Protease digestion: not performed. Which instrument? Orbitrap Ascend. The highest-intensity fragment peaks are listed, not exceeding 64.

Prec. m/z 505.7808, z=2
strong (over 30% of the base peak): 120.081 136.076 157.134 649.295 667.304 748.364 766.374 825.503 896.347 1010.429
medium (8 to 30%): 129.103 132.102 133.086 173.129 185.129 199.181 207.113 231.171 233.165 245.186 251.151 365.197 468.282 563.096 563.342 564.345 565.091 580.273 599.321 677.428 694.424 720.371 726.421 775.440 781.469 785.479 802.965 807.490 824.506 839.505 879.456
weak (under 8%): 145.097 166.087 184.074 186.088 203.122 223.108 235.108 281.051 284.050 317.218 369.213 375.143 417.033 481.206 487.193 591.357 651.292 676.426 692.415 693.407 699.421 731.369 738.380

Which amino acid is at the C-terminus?
The residue is leucine or isoleucine (L/I).

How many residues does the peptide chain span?
A total of 9 residues.

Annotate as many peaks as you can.
| m/z | ion |
|---|---|
| 132.102 | y1 |
| 245.186 | y2 |
| 251.151 | b2 |
| 481.206 | b4 |
| 580.273 | b5 |
| 667.304 | b6 |
| 766.374 | b7 |
| 879.456 | b8 |
| 649.295 | b6-H2O |
| 748.364 | b7-H2O |
| 738.380 | a7 |

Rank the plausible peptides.
HLDDVSVLL
Conf.: 0.99
Runners-up: nothing close

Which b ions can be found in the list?
b2, b4, b5, b6, b7 and b8.

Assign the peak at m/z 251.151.
The peak at m/z 251.151 is b2: the first 2 residues (HL), charge 1+.